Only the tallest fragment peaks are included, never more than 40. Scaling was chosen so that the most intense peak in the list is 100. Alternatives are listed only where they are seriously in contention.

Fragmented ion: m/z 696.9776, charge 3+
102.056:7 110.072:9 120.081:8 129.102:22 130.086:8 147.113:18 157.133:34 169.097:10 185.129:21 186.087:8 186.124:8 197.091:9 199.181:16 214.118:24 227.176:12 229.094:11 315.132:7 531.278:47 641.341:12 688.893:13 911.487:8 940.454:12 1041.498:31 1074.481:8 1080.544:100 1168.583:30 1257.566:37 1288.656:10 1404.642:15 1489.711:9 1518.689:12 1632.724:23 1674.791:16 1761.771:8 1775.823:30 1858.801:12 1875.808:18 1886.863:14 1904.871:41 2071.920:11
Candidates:
1) VNNENNFSETGSQHPASEK	almost certain, 99%
Theoretical neutral mass: 2087.9144 Da
Precursor error: -1.7 ppm
Backbone bonds with an ion: 10 of 18
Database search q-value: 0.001
Stretches of unproven order: V1-N2, S8-E9, G11-H14, P15-E18
Peak labels:
imm(E)	102.056
imm(H)	110.072
imm(F)	120.081
y1-H2O	129.102
y1-NH3	130.086
y1	147.113
int PA	169.097
a2	186.124
b2-NH3	197.091
b2	214.118
int NN	229.094
y5	531.278
y9	940.454
y10	1041.498
y12	1257.566
y13	1404.642
y14	1518.689
y15	1632.724
y16	1761.771
y17-NH3	1858.801
y17	1875.808

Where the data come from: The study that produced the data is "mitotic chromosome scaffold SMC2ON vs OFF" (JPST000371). The sample was sourced from Gallus gallus. Sample details: material: mitotic chromosome scaffold; silac mix: SMC2 on versus SMC2 off. Digestion was done with trypsin. Mass spectrometer used: LTQ Orbitrap Velos.